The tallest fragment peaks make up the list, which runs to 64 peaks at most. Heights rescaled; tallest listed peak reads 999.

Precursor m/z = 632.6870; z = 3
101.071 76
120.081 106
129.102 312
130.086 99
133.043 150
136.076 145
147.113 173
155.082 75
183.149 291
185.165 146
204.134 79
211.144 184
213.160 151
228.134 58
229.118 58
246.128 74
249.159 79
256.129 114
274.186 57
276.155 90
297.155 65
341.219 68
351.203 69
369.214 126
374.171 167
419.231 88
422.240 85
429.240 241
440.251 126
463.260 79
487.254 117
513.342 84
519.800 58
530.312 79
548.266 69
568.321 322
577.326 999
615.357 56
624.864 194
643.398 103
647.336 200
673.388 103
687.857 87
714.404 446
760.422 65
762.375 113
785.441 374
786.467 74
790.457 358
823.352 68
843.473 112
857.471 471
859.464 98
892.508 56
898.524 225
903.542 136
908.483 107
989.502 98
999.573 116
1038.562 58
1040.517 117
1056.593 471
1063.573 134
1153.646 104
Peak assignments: immonium Q at 101.071, y1-18 at 129.102, y1-17 at 130.086, y1 at 147.113, a2 at 185.165, b2 at 213.160, y8(2+) at 429.240, y5 at 548.266, y6 at 647.336, y7 at 760.422, y8 at 857.471, b10-18 at 908.483
Best match: IVAPAQTTGSIPIVESANK [very likely]
Modifications: none
Theoretical neutral mass: 1895.0364 Da
Error: +1.5 ppm
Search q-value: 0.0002
Protein's organism: Bacteroides intestinalis
Precursor neutral mass: 1895.039 Da
Order taken from the database: I1-V2, A3-I11, E15-N18

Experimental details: Digestion was done with trypsin. Which instrument and fragmentation? Orbitrap Exploris 480 and HCD.